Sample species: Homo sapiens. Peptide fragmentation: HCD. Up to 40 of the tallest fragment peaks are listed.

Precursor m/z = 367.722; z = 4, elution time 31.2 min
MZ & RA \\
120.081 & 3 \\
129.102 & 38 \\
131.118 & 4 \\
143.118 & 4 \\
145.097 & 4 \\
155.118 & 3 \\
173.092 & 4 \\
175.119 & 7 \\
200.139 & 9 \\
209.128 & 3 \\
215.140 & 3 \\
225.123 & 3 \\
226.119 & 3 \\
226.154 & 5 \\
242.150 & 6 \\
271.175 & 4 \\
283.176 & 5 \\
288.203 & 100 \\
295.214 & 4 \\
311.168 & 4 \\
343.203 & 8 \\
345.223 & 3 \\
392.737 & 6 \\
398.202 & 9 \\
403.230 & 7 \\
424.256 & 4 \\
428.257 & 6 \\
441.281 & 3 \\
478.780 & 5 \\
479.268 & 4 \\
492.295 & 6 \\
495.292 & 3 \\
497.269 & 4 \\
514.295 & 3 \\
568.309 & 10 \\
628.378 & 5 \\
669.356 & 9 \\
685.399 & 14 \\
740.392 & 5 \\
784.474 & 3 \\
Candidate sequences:
1. AKLQATAVGPKDLR, probability 0.99
PTMs: none; Elemental formula: C64H114N20O19; Share of listed intensity explained: 67%; Backbone bonds with an ion: 10 of 13; From protein: Amyloid beta precursor protein binding family B member 1 (APBB1, O00213); Protein positions: 38-51; Taxon: Homo sapiens; Residues whose order the peaks leave open: A1-K2, L3-Q4, P10-K11
Marked peaks: 288.203 -> y2; 685.399 -> y6; 398.202 -> internal GPKD; 200.139 -> b2; 343.203 -> y6²⁺; 403.230 -> y3; 175.119 -> y1; 428.257 -> y8²⁺; 392.737 -> y7²⁺; 242.150 -> internal LQ; 226.154 -> internal PK; 478.780 -> y9²⁺; 283.176 -> internal GPK; 628.378 -> y5; 173.092 -> internal AT; 271.175 -> y2-NH3; 145.097 -> internal AT-CO; 424.256 -> b4-NH3; 295.214 -> b3-H2O; 514.295 -> y10²⁺; 784.474 -> y7; 441.281 -> b4; 495.292 -> b5-NH3